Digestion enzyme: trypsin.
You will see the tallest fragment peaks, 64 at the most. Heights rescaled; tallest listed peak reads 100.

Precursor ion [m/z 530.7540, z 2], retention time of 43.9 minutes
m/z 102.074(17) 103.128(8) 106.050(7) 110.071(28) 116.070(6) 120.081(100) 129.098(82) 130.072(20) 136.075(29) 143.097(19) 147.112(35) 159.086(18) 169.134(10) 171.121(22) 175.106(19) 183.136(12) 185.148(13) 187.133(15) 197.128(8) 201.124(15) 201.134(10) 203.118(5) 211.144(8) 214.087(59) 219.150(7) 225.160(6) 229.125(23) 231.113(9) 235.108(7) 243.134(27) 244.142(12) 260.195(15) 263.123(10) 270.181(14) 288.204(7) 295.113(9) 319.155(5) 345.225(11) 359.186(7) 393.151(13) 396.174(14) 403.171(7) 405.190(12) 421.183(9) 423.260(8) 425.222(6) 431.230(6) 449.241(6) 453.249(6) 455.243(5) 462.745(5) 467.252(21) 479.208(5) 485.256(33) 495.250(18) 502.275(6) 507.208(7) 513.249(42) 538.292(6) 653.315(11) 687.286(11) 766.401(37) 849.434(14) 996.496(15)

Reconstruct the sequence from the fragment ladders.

Precursor neutral mass is 1059.493 Da (m/z 530.7540, charge state 2+).

y ladder, starting at 19.018 for water plus a proton, read from the C-terminus:
y1 147.112: +128.094 = K
y2 260.195: +113.083 = L/I
y3 423.260: +163.065 = Y
y4 538.292: +115.032 = D
y5 653.315: +115.023 = D
y6 766.401: +113.086 = L/I
MH+ - last y ion: 294.10 = possibly F + M(+15.99), or M + Y (order not shown)

Partial sequence: <gap 294.10>LDDYLK. L = Leu or Ile.

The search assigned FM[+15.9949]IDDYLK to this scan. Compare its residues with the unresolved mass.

294.10: FM[+15.9949], 294.104 by calculation
The whole peptide comes to 1059.495 Da, against 1059.493 measured.

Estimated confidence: confident
Fragment assignments: 147.112 -> y1 | 260.195 -> y2 | 423.260 -> y3 | 538.292 -> y4 | 653.315 -> y5 | 766.401 -> y6 | 295.113 -> b2 | 849.434 -> y7-CH4SO | 231.113 -> b2-CH4SO | 507.208 -> IDDY internal | 120.081 -> F immonium | 136.075 -> Y immonium